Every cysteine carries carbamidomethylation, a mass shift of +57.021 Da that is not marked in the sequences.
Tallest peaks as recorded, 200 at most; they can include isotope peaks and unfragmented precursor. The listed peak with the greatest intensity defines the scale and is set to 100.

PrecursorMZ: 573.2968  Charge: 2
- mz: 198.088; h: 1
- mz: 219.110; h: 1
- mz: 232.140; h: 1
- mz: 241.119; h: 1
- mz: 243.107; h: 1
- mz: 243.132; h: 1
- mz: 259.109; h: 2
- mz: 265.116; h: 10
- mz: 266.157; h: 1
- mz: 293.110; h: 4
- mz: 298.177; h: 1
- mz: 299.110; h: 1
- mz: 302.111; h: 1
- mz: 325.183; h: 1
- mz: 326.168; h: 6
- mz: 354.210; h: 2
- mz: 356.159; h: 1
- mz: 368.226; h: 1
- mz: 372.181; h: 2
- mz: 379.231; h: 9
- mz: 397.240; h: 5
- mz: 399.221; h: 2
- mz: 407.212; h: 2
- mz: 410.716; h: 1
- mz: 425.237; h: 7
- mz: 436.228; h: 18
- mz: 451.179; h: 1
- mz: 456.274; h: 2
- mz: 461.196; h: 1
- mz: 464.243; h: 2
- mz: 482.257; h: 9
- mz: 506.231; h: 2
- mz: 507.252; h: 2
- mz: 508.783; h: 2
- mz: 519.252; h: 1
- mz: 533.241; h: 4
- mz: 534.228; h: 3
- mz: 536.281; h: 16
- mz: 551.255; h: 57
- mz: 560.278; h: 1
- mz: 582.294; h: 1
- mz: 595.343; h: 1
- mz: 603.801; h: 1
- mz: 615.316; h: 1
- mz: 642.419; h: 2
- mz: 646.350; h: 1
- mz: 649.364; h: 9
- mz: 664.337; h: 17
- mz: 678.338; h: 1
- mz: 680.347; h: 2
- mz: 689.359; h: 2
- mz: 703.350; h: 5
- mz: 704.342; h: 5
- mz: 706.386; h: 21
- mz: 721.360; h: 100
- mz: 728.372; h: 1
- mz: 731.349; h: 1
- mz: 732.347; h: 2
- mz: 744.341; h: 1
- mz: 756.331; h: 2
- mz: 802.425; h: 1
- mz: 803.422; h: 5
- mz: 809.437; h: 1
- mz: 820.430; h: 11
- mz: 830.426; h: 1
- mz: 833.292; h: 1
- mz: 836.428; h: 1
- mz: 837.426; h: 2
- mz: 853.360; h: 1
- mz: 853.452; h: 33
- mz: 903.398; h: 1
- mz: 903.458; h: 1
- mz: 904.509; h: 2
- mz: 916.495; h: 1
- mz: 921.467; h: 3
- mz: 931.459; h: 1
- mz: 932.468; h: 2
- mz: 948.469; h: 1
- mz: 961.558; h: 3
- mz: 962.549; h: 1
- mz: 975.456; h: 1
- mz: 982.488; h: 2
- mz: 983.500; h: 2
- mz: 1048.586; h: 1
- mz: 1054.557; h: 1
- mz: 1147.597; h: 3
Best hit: VEPVGLMTGSGV [very weak]
Assignments:
* 298.177 = a(3)
* 326.168 = b(3)
* 425.237 = b(4)
* 464.243 = b(5)-18
* 482.257 = b(5)
* 533.241 = y(6)-18
* 551.255 = y(6)
* 595.343 = b(6)
* 664.337 = y(7)
* 703.350 = y(8)-18
* 721.360 = y(8)
* 802.425 = y(9)-18
* 809.437 = b(8)-18
* 820.430 = y(9)

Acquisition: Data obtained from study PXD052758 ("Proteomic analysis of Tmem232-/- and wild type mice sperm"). The specimen is from Mus musculus. Sample conditions: material: sperm from caudal epididymis; time: 8 weeks old; multiplexed genotypes: Tmem232 knockout and wild type. Digestion: trypsin. What were the spectra measured on? timsTOF Pro. Charge deconvolution was applied to those fragments whose charge was readable.